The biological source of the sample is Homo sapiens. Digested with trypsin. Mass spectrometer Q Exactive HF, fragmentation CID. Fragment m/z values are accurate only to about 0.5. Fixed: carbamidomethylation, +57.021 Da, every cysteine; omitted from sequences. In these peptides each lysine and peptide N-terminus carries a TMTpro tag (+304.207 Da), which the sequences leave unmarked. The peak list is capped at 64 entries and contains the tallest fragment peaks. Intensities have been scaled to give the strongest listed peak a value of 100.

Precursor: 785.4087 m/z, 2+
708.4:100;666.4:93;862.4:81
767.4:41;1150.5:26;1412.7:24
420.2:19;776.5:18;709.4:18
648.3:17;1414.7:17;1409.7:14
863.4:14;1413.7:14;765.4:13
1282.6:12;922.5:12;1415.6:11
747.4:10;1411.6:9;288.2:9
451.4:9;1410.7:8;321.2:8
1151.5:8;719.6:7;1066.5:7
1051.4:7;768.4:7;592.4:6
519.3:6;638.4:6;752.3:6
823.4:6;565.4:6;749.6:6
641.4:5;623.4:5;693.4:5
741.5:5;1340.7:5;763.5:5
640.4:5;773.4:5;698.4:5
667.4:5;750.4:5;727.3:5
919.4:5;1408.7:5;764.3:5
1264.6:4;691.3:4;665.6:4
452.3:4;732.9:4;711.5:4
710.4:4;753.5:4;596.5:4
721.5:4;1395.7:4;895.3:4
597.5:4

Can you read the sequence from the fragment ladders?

Precursor (2+) at m/z 785.4087: neutral mass 1568.803 Da.

y ladder (C-terminus first), start = water + proton (19.018):
y2 288.2: +269.2 = possibly L/I + R (order not shown)
y? 708.4: +420.2 = a gap (residues unknown)
y? 823.4: +115.0 = D
y? 922.5: +99.1 = V
y? 1051.4: +128.9 = E
y? 1150.5: +99.1 = V
Mass difference, last y ion to MH+: 419.3 = D with the terminal +304.21

For the b series, read from the N-terminus and start from a proton (1.007):
b1 420.2: +419.2 = D with the terminal +304.21
b2 519.3: +99.1 = V
b3 648.3: +129.0 = E
b4 747.4: +99.1 = V
b5 862.4: +115.0 = D
b6 919.4: +57.0 = G
b7 1066.5: +147.1 = F
b9 1282.6: +216.1 = possibly D + T, or E + S (order not shown)
b10 1395.7: +113.1 = L/I
Final b -> MH+ less water: 156.1 = R

Putting the steps together: DVEVDGF{216.1}LR. This is not a full sequence. L is written for L/I.

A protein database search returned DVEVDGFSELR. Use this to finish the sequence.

- SE: calculated 216.075, observed 216.1
The peptide's calculated mass is 1568.801 Da.

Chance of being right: 0.99
Peak annotations:
| m/z | ion |
|---|---|
| 708.4 | y6 |
| 862.4 | b5 |
| 1150.5 | y10 |
| 420.2 | b1 |
| 776.5 | precursor-H2O^2+ |
| 709.4 | y6 isotope |
| 648.3 | b3 |
| 863.4 | b5 isotope |
| 1282.6 | b9 |
| 922.5 | y8 |
| 747.4 | b4 |
| 288.2 | y2 |
| 1151.5 | y10 isotope |
| 1066.5 | b7 |
| 1051.4 | y9 |
| 519.3 | b2 |
| 823.4 | y7 |
| 919.4 | b6 |
| 1264.6 | b9-H2O |
| 691.3 | y6-NH3 |
| 1395.7 | b10 |